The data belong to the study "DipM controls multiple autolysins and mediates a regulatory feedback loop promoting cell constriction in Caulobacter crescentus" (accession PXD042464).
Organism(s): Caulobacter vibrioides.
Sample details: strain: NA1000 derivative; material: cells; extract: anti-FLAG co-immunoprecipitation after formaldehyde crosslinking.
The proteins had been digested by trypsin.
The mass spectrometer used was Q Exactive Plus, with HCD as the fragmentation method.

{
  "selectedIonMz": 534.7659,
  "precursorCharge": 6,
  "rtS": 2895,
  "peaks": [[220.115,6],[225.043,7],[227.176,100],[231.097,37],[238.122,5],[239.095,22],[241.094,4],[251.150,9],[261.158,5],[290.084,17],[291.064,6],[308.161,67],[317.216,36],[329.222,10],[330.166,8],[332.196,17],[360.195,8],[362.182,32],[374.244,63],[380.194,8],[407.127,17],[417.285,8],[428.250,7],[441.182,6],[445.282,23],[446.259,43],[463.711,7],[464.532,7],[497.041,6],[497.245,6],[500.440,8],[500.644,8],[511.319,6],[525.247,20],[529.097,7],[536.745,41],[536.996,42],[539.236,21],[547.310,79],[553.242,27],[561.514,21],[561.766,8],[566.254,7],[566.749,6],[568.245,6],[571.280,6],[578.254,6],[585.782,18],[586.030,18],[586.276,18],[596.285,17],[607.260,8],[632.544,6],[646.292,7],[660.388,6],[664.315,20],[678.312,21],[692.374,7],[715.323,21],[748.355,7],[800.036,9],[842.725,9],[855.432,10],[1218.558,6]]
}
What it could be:
#1 EIHYAEGAHDLHMESDAVRVPWLTEVAK | 60%
Observed mass: 3202.552 Da
Peak annotations:
* 317.216 = y3
* 330.166 = TEV internal
* 362.182 = b3-H2O
* 380.194 = b3
* 428.250 = y4-H2O
* 446.259 = y4
* 525.247 = b4-H2O
* 547.310 = y5
* 553.242 = b10-H2O 2+
* 596.285 = b5-H2O
* 660.388 = y6
* 678.312 = b12-H2O 2+
* 1218.558 = b11-H2O